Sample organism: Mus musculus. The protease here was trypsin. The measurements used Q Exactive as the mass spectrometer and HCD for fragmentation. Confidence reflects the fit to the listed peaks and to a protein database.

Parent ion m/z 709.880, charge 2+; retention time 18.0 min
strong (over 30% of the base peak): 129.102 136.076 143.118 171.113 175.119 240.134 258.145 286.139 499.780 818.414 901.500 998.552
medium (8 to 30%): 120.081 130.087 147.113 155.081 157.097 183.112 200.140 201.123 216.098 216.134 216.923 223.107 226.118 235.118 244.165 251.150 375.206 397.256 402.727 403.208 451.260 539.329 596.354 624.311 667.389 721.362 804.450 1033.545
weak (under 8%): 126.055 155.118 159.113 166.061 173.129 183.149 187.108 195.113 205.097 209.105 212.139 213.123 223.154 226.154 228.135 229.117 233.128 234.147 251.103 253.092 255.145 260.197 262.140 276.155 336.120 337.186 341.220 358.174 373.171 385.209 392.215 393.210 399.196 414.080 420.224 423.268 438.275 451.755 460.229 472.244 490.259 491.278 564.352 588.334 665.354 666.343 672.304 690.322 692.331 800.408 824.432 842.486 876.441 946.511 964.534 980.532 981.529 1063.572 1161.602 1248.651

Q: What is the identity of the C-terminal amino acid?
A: R, arginine.

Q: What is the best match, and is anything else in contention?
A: GLSYPPHAGPGPLR
Chance of being right: 0.99

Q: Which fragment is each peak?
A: y1 175.12, y5 539.33, y6 596.35, y7 667.39, y8 804.45, y8^2+ 402.73, y9 901.50, y10 998.55, y10^2+ 499.78, y12 1248.65, b2 171.11, b3 258.15, y10-17 981.53, b3-18 240.13, a2 143.12, internal-GP 155.08, internal-LS-28 173.13, internal-LS-18 183.11, internal-PP 195.11, internal-LS 201.12, internal-HA 209.11, internal-SY-28 223.11, internal-AGP 226.12, internal-PH 235.12, internal-SY 251.10, internal-YPP 358.17, internal-PPHA 403.21, internal-PPHAG 460.23, imm(Y) 136.08

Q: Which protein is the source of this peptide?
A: LEM domain-containing protein 2 (Lemd2, Q6DVA0), residues 128 to 141.

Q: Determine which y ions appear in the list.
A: y1, y5, y6, y7, y8, y9, y10 and y12.

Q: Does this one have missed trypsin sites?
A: The peptide contains none.

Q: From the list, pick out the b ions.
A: b2 and b3.